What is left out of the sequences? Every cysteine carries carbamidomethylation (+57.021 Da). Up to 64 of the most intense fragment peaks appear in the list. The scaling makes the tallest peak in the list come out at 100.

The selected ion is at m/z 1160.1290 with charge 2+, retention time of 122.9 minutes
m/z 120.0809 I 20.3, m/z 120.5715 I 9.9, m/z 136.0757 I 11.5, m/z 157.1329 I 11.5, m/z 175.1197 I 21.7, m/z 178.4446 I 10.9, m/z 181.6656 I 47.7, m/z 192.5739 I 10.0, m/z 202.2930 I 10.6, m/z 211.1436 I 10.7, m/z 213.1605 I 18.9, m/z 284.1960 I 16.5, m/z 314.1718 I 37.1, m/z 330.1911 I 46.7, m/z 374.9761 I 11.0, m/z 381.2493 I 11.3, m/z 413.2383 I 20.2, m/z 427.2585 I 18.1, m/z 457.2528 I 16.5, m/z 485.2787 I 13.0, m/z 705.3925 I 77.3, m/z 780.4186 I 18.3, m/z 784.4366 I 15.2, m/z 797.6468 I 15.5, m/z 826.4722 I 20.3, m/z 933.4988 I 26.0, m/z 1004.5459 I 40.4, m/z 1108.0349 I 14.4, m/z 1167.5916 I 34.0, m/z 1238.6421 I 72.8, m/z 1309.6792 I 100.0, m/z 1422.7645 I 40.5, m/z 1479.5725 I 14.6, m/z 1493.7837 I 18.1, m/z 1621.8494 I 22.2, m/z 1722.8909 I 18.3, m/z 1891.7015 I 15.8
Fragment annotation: y13 (1309.6792), y7 (705.3925), y12 (1238.6421), y14 (1422.7645), y10 (1004.5459), LAE internal (314.1718), y11 (1167.5916), y9 (933.4988), y17 (1621.8494), y1 (175.1197), b9 (826.4722), b4 (413.2383), b2 (213.1605), y18 (1722.8909), LAEL internal (427.2585), y15 (1493.7837), b3 (284.1960), Imm-Y (136.0757)
Peptide candidates: {"VLAELATGAAIAAYALDSGLTATR": "99%"}
Mods: none; Chemical formula: C102H171N27O34; Monoisotopic mass: 2318.2482 Da; Explained intensity: 65%; Backbone bonds with an ion: 14 of 23; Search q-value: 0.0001; Protein match: Probable acyl-CoA dehydrogenase FadE6 (fadE6, P95228); Organism: Mycobacterium tuberculosis; Neutral mass: 2318.243 Da

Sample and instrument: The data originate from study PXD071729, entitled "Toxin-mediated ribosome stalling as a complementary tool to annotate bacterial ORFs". Sample source (organism): Mycobacterium tuberculosis H37Rv. Proteolysis: trypsin. Analysis was carried out on Orbitrap Eclipse.